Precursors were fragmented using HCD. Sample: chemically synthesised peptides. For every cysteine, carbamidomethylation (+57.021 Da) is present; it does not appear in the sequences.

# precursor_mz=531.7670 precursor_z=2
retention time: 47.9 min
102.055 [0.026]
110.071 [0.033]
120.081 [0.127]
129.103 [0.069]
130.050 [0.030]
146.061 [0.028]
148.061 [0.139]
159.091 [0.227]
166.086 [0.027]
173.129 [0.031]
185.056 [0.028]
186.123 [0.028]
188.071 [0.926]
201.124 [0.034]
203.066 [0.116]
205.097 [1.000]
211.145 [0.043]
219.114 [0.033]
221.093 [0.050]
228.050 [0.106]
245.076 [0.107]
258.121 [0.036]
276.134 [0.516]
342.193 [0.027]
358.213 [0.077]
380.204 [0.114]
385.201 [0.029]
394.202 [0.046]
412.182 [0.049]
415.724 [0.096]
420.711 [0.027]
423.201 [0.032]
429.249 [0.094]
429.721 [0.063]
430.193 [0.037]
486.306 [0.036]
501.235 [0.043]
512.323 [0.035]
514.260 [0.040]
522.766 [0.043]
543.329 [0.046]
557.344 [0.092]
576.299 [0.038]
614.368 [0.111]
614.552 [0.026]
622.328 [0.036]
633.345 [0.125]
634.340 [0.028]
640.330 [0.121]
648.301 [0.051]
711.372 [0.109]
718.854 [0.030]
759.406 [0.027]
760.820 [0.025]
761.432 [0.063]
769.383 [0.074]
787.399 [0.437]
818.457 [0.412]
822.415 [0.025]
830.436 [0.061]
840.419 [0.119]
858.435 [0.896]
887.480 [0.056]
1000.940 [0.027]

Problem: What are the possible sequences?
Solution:
#1 EDGKPLFAW	99%

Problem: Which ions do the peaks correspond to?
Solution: 205.10: y1+, 276.13: y2+, 423.20: y3+, 633.35: y5+, 761.43: y6+, 818.46: y7+, 245.08: b2+, 430.19: b4+, 640.33: b6+, 787.40: b7+, 394.20: b7++, 858.44: b8+, 429.72: b8++, 258.12: y2-H2O+, 412.18: b4-H2O+, 769.38: b7-H2O+, 385.20: b7-H2O++, 840.42: b8-H2O+, 420.71: b8-H2O++, 102.06: a1+, 759.41: a7+, 830.44: a8+, 522.77: prec-H2O++, 186.12: int. GK, 211.15: int. PL, 219.11: int. FA, 358.21: int. PLF, 429.25: int. PLFA, 486.31: int. KPLF, 120.08: F immonium, 159.09: W immonium